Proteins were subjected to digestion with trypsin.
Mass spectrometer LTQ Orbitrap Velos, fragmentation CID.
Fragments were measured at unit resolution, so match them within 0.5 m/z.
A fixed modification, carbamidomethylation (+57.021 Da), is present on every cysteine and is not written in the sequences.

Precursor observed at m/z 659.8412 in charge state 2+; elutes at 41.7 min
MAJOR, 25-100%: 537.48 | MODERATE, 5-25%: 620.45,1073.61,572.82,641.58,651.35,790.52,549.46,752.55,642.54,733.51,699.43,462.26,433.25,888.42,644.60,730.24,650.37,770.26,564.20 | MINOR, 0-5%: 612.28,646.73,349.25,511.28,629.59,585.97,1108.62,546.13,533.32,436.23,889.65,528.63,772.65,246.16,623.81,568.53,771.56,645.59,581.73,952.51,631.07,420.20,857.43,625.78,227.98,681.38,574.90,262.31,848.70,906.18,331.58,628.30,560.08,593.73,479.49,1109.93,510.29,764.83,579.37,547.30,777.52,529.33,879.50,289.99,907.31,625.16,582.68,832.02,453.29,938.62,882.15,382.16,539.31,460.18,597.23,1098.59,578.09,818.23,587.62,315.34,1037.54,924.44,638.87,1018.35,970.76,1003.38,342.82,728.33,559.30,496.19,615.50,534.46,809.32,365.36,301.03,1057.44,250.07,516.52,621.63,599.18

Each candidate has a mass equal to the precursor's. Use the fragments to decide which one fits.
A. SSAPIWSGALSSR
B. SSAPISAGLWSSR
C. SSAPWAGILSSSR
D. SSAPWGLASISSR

Best fit: D

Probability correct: 99%
Marked peaks:
mz,ion
262.31,y2+
349.25,y3+
462.26,y4+
549.46,y5+
620.45,y6+
733.51,y7+
790.52,y8+
1073.61,y10+
537.48,y10++
572.82,y11++
246.16,b3+
529.33,b5+
699.43,b7+
857.43,b9+
511.28,b5-H2O+
681.38,b7-H2O+
752.55,b8-H2O+
952.51,b10-H2O+
621.63,y6+ 13C